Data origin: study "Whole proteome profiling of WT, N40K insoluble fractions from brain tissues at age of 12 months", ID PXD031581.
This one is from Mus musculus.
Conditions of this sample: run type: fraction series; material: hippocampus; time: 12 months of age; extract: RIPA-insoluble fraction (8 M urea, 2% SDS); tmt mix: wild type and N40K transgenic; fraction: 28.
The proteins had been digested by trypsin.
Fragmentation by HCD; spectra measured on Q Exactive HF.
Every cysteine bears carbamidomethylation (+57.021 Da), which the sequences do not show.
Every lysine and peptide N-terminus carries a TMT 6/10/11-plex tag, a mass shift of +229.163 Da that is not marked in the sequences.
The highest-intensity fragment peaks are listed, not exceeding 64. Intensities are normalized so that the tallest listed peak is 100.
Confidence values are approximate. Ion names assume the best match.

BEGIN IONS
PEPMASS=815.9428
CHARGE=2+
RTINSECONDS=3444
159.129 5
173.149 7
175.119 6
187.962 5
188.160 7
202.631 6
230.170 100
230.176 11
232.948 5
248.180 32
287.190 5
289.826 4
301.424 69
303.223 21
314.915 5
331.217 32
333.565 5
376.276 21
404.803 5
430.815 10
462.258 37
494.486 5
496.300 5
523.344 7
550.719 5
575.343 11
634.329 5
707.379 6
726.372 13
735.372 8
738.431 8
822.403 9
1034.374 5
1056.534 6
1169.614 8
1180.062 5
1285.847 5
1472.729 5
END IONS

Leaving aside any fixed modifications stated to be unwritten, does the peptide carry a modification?
Nope.

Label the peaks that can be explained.
230.170 whole tag, 462.258 b2, 331.217 b1, 376.276 y1, 303.223 a1, 575.343 b3, 822.403 b5, 738.431 y4, 735.372 b4, 1169.614 y8, 523.344 y2, 1056.534 y7, 707.379 a4

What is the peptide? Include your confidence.
TMLCSASQFK
Probability: 0.99